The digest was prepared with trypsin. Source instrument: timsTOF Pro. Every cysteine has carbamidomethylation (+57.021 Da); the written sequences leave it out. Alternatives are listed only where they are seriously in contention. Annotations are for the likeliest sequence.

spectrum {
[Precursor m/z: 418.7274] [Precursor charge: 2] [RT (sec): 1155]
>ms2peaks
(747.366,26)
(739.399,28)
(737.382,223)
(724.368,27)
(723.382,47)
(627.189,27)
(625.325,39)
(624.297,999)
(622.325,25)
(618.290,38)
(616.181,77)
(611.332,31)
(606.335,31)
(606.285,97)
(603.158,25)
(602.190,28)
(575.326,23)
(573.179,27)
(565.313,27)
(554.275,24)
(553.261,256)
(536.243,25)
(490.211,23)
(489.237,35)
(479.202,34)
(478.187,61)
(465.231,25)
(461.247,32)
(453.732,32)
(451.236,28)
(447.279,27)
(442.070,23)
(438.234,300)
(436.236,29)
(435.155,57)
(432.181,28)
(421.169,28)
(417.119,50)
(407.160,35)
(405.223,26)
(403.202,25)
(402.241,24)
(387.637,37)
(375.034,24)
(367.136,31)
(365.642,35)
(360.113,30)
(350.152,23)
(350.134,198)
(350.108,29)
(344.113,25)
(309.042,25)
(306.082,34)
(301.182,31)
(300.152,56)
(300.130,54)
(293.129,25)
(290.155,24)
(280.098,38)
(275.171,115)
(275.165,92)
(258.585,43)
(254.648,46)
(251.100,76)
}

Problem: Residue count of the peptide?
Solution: 8 residues.

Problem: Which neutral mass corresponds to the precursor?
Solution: Subtract 1.00728 from the m/z and multiply the result by 2: 835.440 Da.

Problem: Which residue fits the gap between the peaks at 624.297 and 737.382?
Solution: Between the peaks lies a gap of 113.085, matching leucine or isoleucine (L/I), for which the residue mass is 113.084.

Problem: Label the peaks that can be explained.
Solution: 275.171: y3+, 438.234: y4+, 553.261: y5+, 624.297: y6+, 737.382: y7+, 606.285: y6-H2O+, 350.134: internal ADY, 421.169: internal ADYA

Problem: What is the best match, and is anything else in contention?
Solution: VLADYAGK [confident, 99%]